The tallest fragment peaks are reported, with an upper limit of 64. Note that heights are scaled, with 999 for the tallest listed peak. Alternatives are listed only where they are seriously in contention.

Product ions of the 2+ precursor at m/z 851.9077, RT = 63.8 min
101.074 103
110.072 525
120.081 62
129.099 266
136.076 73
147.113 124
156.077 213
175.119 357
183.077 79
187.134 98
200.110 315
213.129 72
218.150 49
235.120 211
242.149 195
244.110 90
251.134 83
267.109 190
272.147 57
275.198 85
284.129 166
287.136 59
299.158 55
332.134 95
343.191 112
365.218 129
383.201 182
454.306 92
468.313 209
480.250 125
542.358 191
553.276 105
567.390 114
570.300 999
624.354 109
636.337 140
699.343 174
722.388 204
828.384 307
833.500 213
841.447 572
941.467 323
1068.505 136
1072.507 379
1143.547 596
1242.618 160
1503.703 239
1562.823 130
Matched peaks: y1+ +R (175.119), y5+ (570.300), y6+ +E (699.343), y7+ +E (828.384), y8+ +L (941.467), y9+ +M (1072.507), y10+ +A (1143.547), y11+ +V (1242.618), y14+ +SSS (1503.703), b3+ +AQS (287.136), y5-NH3+ (553.276), b2-NH3+ (183.077)
Sequence: AQSSSVAMLEEPPSNR (confidence 99%)
Modified residues: none
Chemical formula: C69H115N21O27S
Monoisotopic mass: 1701.7992 Da
Error: +1.0 ppm
Intensity explained: 40%
Bond coverage: 10 of 15
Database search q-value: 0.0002
Measured neutral mass: 1701.801 Da
Residues the ladder does not order: A1-Q2, P12-N15

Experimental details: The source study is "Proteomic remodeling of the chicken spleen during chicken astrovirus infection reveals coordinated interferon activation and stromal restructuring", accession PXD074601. The biological source of the sample is Gallus gallus. Recorded for this sample: strain: specific-pathogen-free White Leghorn; material: spleen; time: 4 days post-infection. The proteins were cleaved with trypsin. Measurements were performed with Q Exactive as the instrument.